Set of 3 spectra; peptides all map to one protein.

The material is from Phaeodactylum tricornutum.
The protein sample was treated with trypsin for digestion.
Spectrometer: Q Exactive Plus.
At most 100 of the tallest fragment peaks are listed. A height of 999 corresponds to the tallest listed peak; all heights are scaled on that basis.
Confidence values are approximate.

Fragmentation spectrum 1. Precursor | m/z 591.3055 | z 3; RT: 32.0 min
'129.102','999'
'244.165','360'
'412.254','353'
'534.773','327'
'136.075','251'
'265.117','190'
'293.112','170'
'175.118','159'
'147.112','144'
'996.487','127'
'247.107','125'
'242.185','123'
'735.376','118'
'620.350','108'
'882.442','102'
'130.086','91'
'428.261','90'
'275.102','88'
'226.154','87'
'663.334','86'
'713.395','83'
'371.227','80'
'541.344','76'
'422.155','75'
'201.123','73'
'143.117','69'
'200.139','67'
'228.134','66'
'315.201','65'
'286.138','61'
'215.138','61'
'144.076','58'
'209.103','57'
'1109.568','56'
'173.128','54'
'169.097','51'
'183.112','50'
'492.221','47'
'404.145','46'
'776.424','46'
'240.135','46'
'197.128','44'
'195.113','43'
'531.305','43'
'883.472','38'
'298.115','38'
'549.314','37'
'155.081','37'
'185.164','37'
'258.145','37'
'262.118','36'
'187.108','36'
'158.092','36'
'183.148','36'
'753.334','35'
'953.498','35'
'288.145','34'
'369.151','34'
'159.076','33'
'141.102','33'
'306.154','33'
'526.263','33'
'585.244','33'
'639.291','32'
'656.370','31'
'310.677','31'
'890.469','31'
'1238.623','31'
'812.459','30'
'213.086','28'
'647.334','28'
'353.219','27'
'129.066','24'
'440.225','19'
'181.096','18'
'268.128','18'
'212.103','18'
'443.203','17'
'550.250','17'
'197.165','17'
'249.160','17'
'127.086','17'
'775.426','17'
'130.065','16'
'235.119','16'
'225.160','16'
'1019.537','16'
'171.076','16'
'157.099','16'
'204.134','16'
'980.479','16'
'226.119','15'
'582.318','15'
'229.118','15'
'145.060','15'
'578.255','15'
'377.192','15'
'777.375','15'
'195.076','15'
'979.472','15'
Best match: LKEYEINFDAHPAPK
Conf.: 99%
Peak identities:
mz,ion
129.102,y1-H2O
130.086,y1-NH3
136.075,imm(Y)
147.112,y1
225.160,b2-NH3
226.154,y2-H2O
242.185,b2
244.165,y2
306.154,AHP internal
310.677,y6 2+
315.201,y3
353.219,b3-H2O
371.227,b3
377.192,AHPA internal
404.145,EYE-H2O internal
412.254,y4
422.155,EYE internal
549.314,y5
550.250,KEYE internal
620.350,y6
663.334,b5
735.376,y7
776.424,b6
882.442,y8
996.487,y9
1109.568,y10
1238.623,y11

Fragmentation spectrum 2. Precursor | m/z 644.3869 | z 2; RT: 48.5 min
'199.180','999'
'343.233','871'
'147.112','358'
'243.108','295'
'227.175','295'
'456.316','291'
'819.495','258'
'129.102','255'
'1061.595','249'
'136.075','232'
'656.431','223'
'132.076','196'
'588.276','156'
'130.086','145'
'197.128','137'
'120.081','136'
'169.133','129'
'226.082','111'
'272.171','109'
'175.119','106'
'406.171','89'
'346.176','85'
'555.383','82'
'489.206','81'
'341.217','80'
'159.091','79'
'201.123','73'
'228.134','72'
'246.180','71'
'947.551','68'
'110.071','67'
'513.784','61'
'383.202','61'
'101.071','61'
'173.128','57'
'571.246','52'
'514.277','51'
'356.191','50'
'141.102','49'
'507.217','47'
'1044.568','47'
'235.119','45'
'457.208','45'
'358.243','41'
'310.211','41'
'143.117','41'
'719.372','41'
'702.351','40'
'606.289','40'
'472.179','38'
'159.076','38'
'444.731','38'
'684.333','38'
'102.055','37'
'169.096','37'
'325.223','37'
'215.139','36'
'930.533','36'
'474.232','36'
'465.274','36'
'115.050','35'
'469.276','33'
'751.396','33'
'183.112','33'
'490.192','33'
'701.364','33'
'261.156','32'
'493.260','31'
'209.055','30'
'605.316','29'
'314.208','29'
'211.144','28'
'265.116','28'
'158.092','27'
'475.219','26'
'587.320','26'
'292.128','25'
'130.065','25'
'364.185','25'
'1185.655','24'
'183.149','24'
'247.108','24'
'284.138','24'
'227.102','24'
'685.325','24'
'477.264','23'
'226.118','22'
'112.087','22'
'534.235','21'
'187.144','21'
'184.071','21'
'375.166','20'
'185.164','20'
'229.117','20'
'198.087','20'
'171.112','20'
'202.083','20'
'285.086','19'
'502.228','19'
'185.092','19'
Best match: LINQYTVLPVK
Conf.: 99%
Peak identities:
mz,ion
101.071,imm(Q)
129.102,y1-H2O
130.086,y1-NH3
136.075,imm(Y)
147.112,y1
169.133,PV-CO internal
173.128,TV-CO internal
183.112,TV-H2O internal
183.149,LP-CO internal
197.128,PV internal
199.180,a2
201.123,TV internal
211.144,LP internal
227.175,b2
228.134,IN internal
243.108,NQ internal
246.180,y2
247.108,YT-H2O internal
265.116,YT internal
292.128,QY internal
310.211,VLP internal
314.208,TVL internal
325.223,y3-H2O
341.217,b3
343.233,y3
346.176,YTV-H2O internal
356.191,INQ internal
364.185,YTV internal
406.171,NQY internal
456.316,y4
465.274,y8-H2O 2+
469.276,b4
507.217,NQYT internal
555.383,y5
656.431,y6
819.495,y7
930.533,y8-NH3
947.551,y8
1044.568,y9-NH3
1061.595,y9

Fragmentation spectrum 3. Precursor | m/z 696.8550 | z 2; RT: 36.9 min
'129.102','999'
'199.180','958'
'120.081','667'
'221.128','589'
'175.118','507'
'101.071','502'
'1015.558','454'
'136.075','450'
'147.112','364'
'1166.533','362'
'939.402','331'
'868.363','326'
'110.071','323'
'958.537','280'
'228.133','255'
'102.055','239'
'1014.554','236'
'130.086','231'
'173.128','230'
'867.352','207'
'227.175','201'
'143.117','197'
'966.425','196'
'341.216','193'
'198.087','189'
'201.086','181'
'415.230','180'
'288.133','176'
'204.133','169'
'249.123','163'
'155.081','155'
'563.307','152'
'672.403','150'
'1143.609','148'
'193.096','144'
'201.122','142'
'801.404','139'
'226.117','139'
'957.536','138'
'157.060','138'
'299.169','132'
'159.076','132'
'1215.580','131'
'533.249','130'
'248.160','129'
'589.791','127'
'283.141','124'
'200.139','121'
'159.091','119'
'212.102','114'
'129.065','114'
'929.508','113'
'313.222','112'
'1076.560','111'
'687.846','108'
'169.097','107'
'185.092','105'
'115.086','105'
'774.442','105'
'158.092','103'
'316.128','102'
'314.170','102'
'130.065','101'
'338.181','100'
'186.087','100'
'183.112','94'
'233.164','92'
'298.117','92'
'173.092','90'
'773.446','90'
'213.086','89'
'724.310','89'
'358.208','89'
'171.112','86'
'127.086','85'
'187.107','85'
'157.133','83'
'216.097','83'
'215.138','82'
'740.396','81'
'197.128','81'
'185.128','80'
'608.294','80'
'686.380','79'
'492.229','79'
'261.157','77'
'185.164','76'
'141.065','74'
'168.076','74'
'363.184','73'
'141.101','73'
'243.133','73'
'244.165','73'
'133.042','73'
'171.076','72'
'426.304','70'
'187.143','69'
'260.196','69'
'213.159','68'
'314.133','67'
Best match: IIGGIAGSTMEDTK
Conf.: 99%
Peak identities:
mz,ion
102.055,imm(E)
129.102,y1-H2O
130.086,y1-NH3
147.112,y1
199.180,a2
227.175,b2
248.160,y2
313.222,a4
341.216,b4
363.184,y3
492.229,y4
687.846,precursor-H2O 2+
724.310,y6
868.363,y8
939.402,y9
1166.533,y12

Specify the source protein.
ATP-dependent zinc metalloprotease FtsH (ftsH, A0A6B9XNC3).

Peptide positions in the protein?
LKEYEINFDAHPAPK (106-120), IIGGIAGSTMEDTK (420-433), LINQYTVLPVK (613-623).

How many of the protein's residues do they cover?
40 of 624 residues, which is 6%.